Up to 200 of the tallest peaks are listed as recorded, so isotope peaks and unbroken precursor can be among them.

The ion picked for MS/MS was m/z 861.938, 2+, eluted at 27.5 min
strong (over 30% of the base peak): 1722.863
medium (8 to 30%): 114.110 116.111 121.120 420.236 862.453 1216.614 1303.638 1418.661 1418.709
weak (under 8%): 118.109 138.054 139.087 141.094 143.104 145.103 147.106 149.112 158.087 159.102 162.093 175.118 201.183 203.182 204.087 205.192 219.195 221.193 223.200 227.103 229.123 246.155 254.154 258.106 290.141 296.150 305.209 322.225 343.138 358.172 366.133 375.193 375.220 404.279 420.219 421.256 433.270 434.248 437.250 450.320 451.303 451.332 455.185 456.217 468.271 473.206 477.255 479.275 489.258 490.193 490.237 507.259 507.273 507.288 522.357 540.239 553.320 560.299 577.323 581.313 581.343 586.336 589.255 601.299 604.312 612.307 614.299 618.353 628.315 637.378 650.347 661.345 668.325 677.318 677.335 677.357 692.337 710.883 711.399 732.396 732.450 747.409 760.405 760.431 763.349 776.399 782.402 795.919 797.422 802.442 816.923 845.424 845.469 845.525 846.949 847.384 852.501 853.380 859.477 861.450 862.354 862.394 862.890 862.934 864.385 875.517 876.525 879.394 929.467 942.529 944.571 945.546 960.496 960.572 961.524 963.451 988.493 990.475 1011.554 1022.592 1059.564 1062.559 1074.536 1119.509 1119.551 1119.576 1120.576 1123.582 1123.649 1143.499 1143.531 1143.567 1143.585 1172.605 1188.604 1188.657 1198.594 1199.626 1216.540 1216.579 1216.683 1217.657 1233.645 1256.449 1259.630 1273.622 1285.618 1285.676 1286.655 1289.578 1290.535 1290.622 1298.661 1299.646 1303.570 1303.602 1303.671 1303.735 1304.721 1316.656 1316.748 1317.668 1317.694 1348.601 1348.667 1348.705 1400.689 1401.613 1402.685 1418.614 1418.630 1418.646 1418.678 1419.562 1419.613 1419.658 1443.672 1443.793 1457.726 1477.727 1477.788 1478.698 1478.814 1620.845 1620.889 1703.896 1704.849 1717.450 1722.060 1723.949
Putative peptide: [iTRAQ8plex]-DSPGVVTC[Carbamidomethyl]LDEAR 0.99
Modified residues: an iTRAQ 8-plex tag on the N-terminus and carbamidomethylation on C8; Explained intensity: 42%; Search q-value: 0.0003; Protein's organism: Felis catus; Precursor neutral mass: 1721.861 Da
Peak identities:
1722.863 precursor
1303.638 y12
420.236 b1
1216.614 y11
116.111 tag reporter
114.110 tag reporter
121.120 tag reporter
375.193 y3
118.109 tag reporter
507.273 b2
864.385 y7
175.118 y1
963.451 y8
246.155 y2
479.275 a2
1285.618 y12-H2O
760.405 b5
859.477 b6
489.258 b2-H2O
763.349 y6
1348.667 b10
1477.727 b11
661.345 b4
305.209 intact tag
604.312 b3
1198.594 y11-H2O
1119.551 y10
1233.645 b9
942.529 b7-H2O
358.172 y3-NH3
490.193 internal TC[Carbamidomethyl]LD
473.206 y4-NH3
614.299 internal PGVVTC[Carbamidomethyl]

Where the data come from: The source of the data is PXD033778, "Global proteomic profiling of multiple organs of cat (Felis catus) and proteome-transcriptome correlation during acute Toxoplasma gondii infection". Taxon: Felis catus. Digestion enzyme: trypsin. These spectra were measured on TripleTOF 5600.